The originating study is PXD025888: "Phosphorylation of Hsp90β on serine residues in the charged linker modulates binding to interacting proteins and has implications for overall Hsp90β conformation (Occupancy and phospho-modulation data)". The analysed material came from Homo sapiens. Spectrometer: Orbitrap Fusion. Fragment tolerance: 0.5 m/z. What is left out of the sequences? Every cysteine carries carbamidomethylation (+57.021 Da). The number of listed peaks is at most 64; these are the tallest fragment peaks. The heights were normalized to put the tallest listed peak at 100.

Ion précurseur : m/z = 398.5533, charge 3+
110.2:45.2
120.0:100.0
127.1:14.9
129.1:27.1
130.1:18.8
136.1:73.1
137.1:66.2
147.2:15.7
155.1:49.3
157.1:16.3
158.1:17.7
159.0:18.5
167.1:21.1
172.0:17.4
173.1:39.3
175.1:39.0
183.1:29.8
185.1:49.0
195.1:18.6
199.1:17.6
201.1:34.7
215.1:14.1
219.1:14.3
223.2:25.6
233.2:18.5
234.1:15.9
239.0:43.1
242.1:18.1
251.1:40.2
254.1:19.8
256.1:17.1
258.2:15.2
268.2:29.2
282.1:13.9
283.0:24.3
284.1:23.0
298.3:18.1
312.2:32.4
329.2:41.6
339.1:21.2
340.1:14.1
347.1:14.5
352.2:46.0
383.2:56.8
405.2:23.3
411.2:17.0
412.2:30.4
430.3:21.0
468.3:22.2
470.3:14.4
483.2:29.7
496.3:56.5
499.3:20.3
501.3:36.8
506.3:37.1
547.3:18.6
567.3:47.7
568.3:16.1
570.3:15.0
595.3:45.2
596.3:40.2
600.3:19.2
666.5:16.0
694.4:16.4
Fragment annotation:
* 155.1 = y1
* 268.2 = y2
* 405.2 = y3
* 506.3 = y4
* 219.1 = b2
* 347.1 = b3
* 120.0 = a1
* 110.2 = imm(H)
Proposed sequence: M(ox)AQEVLTHLK(+8) 99%
Chemical formula: C45[13C]6H88N12[15N]2O16S | Intensity explained: 17% | Neutral mass: 1192.638 Da